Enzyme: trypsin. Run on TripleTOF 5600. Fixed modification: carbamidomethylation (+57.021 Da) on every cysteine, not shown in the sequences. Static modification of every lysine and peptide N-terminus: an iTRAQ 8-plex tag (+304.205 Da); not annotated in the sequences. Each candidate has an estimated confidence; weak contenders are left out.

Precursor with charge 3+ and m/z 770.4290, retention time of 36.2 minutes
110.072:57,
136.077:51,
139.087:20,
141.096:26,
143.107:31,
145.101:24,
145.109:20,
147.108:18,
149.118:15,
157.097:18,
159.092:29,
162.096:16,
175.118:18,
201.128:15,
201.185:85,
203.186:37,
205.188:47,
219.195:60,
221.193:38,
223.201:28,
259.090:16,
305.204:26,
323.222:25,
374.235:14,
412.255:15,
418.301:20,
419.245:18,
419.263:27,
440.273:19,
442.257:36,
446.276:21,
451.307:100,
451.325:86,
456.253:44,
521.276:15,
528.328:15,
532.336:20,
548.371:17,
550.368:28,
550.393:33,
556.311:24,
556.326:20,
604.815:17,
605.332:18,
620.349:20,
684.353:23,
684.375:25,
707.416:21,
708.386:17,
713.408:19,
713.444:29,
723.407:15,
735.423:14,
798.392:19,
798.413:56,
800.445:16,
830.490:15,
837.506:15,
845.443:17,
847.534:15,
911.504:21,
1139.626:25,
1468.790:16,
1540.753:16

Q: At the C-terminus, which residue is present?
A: It is lysine (K).

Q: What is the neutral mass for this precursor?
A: It is 2308.265 Da, since (m/z − 1.00728) × 3 gives that value.

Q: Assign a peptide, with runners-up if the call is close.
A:
#1 NHQNLLDSLEQYVK, probability 0.99

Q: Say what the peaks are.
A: 110.072 (immonium H), 136.077 (immonium Y), 419.263 (b1), 451.325 (y1), 456.253 (b5++), 528.328 (a2), 550.393 (y2), 556.311 (b2), 604.815 (b8-H2O++), 684.375 (b3), 713.444 (y3), 798.413 (b4), 911.504 (b5), 1139.626 (b7), 1468.790 (b10)

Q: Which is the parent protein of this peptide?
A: ubiquitinyl hydrolase 1 (USP9X, A0ABI7VT63), residues 1751 to 1764.